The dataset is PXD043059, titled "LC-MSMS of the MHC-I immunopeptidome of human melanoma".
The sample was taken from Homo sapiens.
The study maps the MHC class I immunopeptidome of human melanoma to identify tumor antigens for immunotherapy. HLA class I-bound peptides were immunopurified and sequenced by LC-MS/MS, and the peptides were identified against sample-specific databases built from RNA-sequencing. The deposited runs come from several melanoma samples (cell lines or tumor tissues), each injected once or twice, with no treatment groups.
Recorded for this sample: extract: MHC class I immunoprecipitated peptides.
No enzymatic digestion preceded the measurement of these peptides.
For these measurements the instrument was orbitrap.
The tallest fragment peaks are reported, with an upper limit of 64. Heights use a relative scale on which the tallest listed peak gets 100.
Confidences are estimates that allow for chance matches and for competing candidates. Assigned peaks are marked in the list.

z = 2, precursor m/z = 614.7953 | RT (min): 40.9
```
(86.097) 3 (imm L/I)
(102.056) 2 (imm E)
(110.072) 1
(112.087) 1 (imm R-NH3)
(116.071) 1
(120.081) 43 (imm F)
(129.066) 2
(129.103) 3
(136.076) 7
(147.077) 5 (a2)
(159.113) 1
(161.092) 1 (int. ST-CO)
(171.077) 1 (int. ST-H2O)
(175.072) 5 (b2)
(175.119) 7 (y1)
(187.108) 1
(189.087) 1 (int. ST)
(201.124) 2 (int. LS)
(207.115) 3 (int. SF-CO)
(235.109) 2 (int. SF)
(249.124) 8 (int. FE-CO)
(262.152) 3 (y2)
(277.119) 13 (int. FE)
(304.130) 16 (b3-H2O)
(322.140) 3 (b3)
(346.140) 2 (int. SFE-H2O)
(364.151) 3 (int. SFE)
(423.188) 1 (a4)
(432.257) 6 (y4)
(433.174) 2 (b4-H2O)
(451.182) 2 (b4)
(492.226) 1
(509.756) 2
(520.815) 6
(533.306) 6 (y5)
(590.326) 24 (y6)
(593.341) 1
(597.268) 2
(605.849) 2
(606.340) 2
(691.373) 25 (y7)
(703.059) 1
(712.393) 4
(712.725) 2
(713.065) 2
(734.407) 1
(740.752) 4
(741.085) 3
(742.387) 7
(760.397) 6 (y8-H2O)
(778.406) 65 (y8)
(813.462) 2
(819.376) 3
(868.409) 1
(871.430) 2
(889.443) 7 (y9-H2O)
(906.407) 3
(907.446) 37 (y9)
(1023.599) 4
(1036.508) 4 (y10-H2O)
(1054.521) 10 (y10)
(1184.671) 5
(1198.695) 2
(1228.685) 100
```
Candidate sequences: {"SSFESTGTGLSR": 0.99}
Mods: none
Molecular formula: C50H81N15O21
Calculated mass: 1227.5731 Da
Precursor mass error: +2.4 ppm
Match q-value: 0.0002
Protein's organism: Homo sapiens